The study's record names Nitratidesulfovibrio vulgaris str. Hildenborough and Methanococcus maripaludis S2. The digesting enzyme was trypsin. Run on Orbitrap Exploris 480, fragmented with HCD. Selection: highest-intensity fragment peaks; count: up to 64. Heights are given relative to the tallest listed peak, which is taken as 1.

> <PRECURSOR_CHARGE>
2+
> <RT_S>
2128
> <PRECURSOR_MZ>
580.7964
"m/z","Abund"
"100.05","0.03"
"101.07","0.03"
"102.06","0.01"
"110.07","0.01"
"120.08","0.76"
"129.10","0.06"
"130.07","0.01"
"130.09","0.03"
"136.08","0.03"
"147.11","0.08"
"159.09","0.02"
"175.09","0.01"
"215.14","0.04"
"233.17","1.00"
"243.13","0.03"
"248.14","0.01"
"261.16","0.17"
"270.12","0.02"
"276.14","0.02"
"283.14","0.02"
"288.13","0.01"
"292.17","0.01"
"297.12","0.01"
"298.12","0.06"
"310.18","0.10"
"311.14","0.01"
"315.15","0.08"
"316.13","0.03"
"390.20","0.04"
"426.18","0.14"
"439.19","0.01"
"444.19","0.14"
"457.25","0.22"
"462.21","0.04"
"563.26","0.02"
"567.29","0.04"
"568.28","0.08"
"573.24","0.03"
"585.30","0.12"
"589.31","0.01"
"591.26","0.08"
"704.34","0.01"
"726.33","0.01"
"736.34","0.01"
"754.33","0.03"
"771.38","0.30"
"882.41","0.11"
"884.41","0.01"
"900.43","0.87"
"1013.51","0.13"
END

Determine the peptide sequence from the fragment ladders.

Converting the precursor at m/z 580.7964 (2+) to neutral mass gives 1159.578 Da.

The y ions, taken from the C-terminus, build up from water plus a proton (19.018):
y1 147.11: +128.09 = K
y2 310.18: +163.07 = Y
y3 457.25: +147.07 = F
y4 585.30: +128.05 = Q
y5 771.38: +186.08 = W
y6 900.43: +129.05 = E
y7 1013.51: +113.08 = L/I
Last y ion to MH+: 147.08 = F

b ions: N-terminus first, starting mass one proton (1.007):
b2 261.16: +260.15 = possibly F + L/I (order not shown)
b3 390.20: +129.04 = E
b5 704.34: +314.14 = possibly Q + W (order not shown)
Last b ion to whole peptide (MH+, less water): 438.23 = an unresolved gap

The peptide matched here is FIEWQFYK; its mass is calculated as 1159.570 Da. These steps cannot tell L from I.

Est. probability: 99%
Peak annotations:
mz,ion
233.17,a2
900.43,y6
120.08,F immonium
771.38,y5
457.25,y3
261.16,b2
426.18,internal EWQ-H2O
444.19,internal EWQ
1013.51,y7
585.30,y4
882.41,y6-H2O
310.18,y2
568.28,y4-NH3
147.11,y1
591.26,internal EWQF
315.15,internal WQ
298.12,internal EW-H2O
129.10,y1-H2O
462.21,internal WQF
215.14,internal IE-CO
567.29,y4-H2O
390.20,b3
101.07,Q immonium
130.09,y1-NH3
316.13,internal EW
243.13,internal IE
136.08,Y immonium
159.09,W immonium
276.14,internal QF
283.14,internal FY-CO
704.34,b5
102.06,E immonium
311.14,internal FY
288.13,internal EW-CO
292.17,y2-H2O
248.14,internal QF-CO